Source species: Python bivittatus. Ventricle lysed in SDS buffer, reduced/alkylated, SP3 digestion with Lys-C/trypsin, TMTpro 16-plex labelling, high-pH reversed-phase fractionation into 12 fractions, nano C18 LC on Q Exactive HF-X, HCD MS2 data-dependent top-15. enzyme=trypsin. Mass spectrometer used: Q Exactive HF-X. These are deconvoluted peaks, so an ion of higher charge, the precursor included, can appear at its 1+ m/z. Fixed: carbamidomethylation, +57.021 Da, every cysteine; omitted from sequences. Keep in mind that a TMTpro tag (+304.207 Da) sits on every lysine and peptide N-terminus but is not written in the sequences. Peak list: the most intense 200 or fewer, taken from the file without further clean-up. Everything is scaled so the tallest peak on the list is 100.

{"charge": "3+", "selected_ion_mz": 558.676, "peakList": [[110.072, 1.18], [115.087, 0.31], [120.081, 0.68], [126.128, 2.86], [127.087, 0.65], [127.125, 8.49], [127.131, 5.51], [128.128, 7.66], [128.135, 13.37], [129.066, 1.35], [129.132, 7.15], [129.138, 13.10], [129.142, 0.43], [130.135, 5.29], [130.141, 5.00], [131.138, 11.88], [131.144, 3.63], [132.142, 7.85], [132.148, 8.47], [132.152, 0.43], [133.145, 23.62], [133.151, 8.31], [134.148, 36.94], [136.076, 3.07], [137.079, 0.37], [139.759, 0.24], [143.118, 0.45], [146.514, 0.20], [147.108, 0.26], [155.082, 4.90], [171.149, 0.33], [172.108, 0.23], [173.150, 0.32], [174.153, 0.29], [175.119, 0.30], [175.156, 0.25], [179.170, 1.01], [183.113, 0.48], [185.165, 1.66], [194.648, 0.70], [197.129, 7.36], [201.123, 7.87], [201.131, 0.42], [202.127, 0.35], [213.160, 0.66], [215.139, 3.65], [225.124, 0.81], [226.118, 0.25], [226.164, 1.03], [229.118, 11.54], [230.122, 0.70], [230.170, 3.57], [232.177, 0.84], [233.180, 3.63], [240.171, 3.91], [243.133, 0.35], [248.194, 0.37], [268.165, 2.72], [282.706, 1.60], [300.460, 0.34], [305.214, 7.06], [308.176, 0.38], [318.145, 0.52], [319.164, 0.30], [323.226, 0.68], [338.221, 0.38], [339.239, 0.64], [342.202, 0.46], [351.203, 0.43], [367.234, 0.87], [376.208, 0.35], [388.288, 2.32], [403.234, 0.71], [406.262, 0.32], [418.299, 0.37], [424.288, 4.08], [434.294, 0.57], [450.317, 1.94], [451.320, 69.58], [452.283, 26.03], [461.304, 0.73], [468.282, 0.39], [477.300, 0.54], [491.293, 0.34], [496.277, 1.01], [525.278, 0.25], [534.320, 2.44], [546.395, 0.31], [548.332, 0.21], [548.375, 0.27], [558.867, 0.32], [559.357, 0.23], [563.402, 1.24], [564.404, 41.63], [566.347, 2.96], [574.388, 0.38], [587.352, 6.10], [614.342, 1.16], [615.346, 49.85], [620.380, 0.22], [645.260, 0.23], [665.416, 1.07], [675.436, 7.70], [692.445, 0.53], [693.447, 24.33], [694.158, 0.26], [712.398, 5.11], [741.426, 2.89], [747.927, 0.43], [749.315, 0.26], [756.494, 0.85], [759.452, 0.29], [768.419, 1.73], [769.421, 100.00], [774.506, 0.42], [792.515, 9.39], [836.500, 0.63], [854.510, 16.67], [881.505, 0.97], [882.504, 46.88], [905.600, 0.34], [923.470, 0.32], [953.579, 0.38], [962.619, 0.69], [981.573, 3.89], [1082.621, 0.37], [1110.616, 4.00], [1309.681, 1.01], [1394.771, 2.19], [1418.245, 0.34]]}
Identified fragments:
m/z 769.421: b4
m/z 451.320: y1
m/z 615.346: b2
m/z 882.504: b5
m/z 564.404: y2
m/z 134.148: reporter
m/z 452.283: b1
m/z 693.447: y3
m/z 133.145: reporter
m/z 854.510: a5
m/z 128.135: reporter
m/z 129.138: reporter
m/z 131.138: reporter
m/z 229.118: internal VE
m/z 792.515: y4
m/z 127.125: reporter
m/z 132.148: reporter
m/z 133.151: reporter
m/z 201.123: internal VE-CO
m/z 132.142: reporter
m/z 675.436: y3-H2O
m/z 128.128: reporter
m/z 129.132: reporter
m/z 305.214: cleaved tag
m/z 587.352: a2
m/z 127.131: reporter
m/z 130.135: reporter
m/z 712.398: b3
m/z 130.141: reporter
m/z 155.082: internal PG
m/z 424.288: a1
m/z 1110.616: b7
m/z 981.573: b6
m/z 215.139: internal EI-CO
m/z 131.144: reporter
m/z 136.076: immonium Y
m/z 741.426: a4
m/z 126.128: reporter
m/z 268.165: internal PGI
m/z 185.165: internal IV-CO
m/z 282.706: y2++
m/z 226.164: y1++
m/z 496.277: internal PGIVE
m/z 367.234: internal PGIV
m/z 225.124: internal EI-H2O
m/z 230.122: internal VE isotope
m/z 962.619: y6
m/z 120.081: immonium F
m/z 213.160: internal IV
m/z 127.087: internal PG-CO
m/z 434.294: y1-NH3
m/z 318.145: internal YPG
m/z 342.202: internal IVE
m/z 129.142: reporter
m/z 132.152: reporter
m/z 774.506: y4-H2O
m/z 338.221: y3-H2O++
m/z 953.579: a6
m/z 1082.621: a7
m/z 137.079: immonium Y isotope
m/z 202.127: internal VE-CO isotope
m/z 243.133: internal EI
m/z 905.600: y5
m/z 546.395: y2-H2O
Best hit: FYPGIVEIK (very strong, 99%)
Mods: only the fixed ones
Molecular formula: C69[13C]14H130N12[15N]4O19
Matched intensity: 92%
Species: Python bivittatus
Residues whose order the peaks leave open: none